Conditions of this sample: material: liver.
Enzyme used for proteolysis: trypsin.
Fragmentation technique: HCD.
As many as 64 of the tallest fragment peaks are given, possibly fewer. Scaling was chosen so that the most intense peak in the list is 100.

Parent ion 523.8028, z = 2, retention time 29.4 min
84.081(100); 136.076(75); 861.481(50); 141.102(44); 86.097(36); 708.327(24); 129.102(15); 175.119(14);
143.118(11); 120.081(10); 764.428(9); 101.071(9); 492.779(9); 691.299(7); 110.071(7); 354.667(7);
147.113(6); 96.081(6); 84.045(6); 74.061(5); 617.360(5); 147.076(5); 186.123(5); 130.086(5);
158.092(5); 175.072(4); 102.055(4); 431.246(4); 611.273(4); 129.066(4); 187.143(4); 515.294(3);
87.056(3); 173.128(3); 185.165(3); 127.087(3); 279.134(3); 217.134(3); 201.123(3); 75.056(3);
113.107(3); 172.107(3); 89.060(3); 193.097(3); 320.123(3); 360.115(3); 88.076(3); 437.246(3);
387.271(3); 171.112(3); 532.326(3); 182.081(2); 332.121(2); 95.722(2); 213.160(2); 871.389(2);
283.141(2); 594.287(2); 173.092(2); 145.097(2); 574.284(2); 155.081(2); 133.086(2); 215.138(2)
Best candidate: (+57.02)-KPFTEVIR (75%) / K(+57.02)PFTEVIR (10%)
The peaks do not settle the modification site.
Precursor neutral mass: 1045.591 Da
Matched peaks (top candidate): 84.081 imm(K-NH3); 861.481 y_7; 86.097 imm(L/I); 175.119 y_1; 120.081 imm(F); 764.428 y_6; 84.045 imm(E-H2O); 74.061 imm(T); 617.360 y_5; 186.123 b_1; 158.092 y_1-NH3; 102.055 imm(E); 431.246 y_7++; 515.294 p-NH3++; 387.271 y_3; 574.284 internal-PFTEV